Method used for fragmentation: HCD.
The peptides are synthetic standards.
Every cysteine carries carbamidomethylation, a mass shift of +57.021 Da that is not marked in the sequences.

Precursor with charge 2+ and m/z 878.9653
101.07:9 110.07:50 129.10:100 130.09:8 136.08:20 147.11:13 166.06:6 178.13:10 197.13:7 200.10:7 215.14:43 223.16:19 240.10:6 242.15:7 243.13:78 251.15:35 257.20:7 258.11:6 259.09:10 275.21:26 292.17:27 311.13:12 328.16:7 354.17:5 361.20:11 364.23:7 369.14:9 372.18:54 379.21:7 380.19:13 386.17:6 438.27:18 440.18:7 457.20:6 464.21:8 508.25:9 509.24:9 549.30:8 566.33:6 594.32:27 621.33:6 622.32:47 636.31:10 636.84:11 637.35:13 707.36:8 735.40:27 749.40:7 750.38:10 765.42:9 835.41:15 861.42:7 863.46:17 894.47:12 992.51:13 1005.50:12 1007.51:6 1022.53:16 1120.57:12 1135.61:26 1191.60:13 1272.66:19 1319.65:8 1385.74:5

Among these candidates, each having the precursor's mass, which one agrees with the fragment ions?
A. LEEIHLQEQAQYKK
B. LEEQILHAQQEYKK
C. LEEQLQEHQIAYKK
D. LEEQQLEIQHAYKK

A
Series b and y, matched ions: 20 for A, 9 for B, 7 for C and 7 for D.

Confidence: firm
Fragment assignments: 129.10 (y1-H2O) | 243.13 (b2) | 372.18 (b3) | 110.07 (imm H) | 622.32 (b5) | 215.14 (a2) | 251.15 (int IH) | 735.40 (b6) | 292.17 (int YK) | 594.32 (a5) | 1135.61 (y9) | 275.21 (y2) | 136.08 (imm Y) | 1272.66 (y10) | 223.16 (int IH-CO) | 438.27 (y3) | 863.46 (b7) | 1022.53 (y8) | 1191.60 (b10) | 147.11 (y1) | 992.51 (b8) | 380.19 (int EIH) | 1120.57 (b9) | 894.47 (y7) | 1005.50 (y8-NH3) | 636.84 (y10 2+) | 259.09 (int EE) | 101.07 (imm Q) | 509.24 (int EEIH) | 508.25 (int HLQE) | 765.42 (y6) | 1319.65 (b11) | 130.09 (y1-NH3) | 549.30 (y4-NH3) | 328.16 (int QAQ) | 257.20 (y2-H2O) | 364.23 (int IHL) | 379.21 (int HLQ) | 200.10 (int QA) | 242.15 (int LQ) | 258.11 (int QE) | 386.17 (int QEQ) | 566.33 (y4) | 457.20 (int QEQA) | 240.10 (int QE-H2O) | 354.17 (b3-H2O) | 1385.74 (y11)